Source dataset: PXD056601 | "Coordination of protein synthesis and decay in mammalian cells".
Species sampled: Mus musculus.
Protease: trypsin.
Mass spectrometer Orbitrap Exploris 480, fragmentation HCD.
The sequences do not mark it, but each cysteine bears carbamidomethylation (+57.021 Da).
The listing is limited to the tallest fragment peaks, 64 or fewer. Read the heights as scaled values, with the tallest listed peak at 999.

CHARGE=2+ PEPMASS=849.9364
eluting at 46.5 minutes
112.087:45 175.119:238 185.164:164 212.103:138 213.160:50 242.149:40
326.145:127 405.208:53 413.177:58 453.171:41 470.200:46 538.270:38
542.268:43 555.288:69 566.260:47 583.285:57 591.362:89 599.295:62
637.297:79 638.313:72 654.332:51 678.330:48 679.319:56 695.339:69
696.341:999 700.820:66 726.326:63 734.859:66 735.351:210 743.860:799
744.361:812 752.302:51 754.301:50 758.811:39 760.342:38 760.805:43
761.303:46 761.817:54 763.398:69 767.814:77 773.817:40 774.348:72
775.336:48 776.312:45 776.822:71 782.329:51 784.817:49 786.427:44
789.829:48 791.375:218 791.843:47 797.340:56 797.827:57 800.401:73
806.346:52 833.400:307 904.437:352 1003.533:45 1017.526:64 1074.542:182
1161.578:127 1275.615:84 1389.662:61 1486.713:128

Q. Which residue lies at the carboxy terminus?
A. Residue: arginine (R).

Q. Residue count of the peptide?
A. It contains 16 residues.

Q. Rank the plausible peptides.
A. VLPNNSGIAHPGHTER
Estimated probability: 0.99

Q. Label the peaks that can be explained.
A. immonium R-NH3 (112.087) | y_1 (175.119) | a_2 (185.164) | int PN (212.103) | b_2 (213.160) | int GIA (242.149) | int PNN (326.145) | y_3 (405.208) | int PNNS (413.177) | int PNNSG (470.200) | y_4 (542.268) | int PNNSGI (583.285) | y_12²⁺ (638.313) | y_6-H2O (678.330) | y_6-NH3 (679.319) | y_13²⁺ (695.339) | y_6 (696.341) | y_14-H2O²⁺ (734.859) | y_14-NH3²⁺ (735.351) | y_14²⁺ (743.860) | y_14²⁺ M+1 (744.361) | y_15²⁺ (800.401) | y_7 (833.400) | y_8 (904.437) | b_10 (1003.533) | y_9 (1017.526) | y_10 (1074.542) | y_11 (1161.578) | y_12 (1275.615) | y_13 (1389.662) | y_14 (1486.713)

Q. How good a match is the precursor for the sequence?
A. Calculated m/z: 849.9372; error: -0.9 ppm.

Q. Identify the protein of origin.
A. Ott protein (Ott, Q62012), residues 214 to 229; the same sequence is also encoded elsewhere (other genes: 7).

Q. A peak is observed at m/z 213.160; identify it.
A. It is b_2 at m/z 213.160: the first 2 residues (VL), charge 1+.